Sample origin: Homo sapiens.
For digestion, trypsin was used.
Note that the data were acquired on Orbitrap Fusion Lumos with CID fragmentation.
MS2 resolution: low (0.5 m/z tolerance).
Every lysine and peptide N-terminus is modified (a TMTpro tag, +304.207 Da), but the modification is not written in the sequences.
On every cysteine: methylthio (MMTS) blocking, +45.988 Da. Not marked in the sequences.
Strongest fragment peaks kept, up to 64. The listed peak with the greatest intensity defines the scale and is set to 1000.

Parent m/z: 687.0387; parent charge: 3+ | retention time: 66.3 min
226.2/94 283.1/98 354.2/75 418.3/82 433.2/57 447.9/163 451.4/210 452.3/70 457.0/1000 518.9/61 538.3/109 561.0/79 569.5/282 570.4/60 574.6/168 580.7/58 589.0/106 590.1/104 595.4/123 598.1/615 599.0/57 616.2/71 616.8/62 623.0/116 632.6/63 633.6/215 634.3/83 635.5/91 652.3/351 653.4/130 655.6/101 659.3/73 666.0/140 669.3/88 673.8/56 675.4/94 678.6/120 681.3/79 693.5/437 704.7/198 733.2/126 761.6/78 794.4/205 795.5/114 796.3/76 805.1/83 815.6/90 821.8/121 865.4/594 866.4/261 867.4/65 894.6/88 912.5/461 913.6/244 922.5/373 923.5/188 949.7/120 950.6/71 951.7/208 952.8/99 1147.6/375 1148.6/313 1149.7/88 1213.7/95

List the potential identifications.
MNMLAGPQPYGGSK
Probability: 99%

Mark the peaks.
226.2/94[y1(2+)] 283.1/98[none] 354.2/75[none] 418.3/82[none] 433.2/57[none] 447.9/163[none] 451.4/210[y1] 452.3/70[y1 13C] 457.0/1000[y6(2+)] 518.9/61[none] 538.3/109[y2] 561.0/79[none] 569.5/282[y8(2+)] 570.4/60[none] 574.6/168[b8(2+)] 580.7/58[none] 589.0/106[y9-H2O(2+)] 590.1/104[none] 595.4/123[y3] 598.1/615[y9(2+)] 599.0/57[none] 616.2/71[none] 616.8/62[none] 623.0/116[b9(2+)] 632.6/63[none] 633.6/215[y10(2+)] 634.3/83[none] 635.5/91[none] 652.3/351[y4] 653.4/130[y4 13C] 655.6/101[none] 659.3/73[none] 666.0/140[none] 669.3/88[none] 673.8/56[none] 675.4/94[none] 678.6/120[none] 681.3/79[none] 693.5/437[none] 704.7/198[none] 733.2/126[b11(2+)] 761.6/78[b12(2+)] 794.4/205[b4] 795.5/114[b4 13C] 796.3/76[none] 805.1/83[b13(2+)] 815.6/90[y5] 821.8/121[none] 865.4/594[b5] 866.4/261[b5 13C] 867.4/65[none] 894.6/88[none] 912.5/461[y6] 913.6/244[y6 13C] 922.5/373[b6] 923.5/188[b6 13C] 949.7/120[none] 950.6/71[none] 951.7/208[none] 952.8/99[none] 1147.6/375[b8] 1148.6/313[b8 13C] 1149.7/88[none] 1213.7/95[none]

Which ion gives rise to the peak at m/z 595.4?
What appears at m/z 595.4 is y3, namely the last 3 residues (GSK), charge 1+.

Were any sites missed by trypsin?
No, none.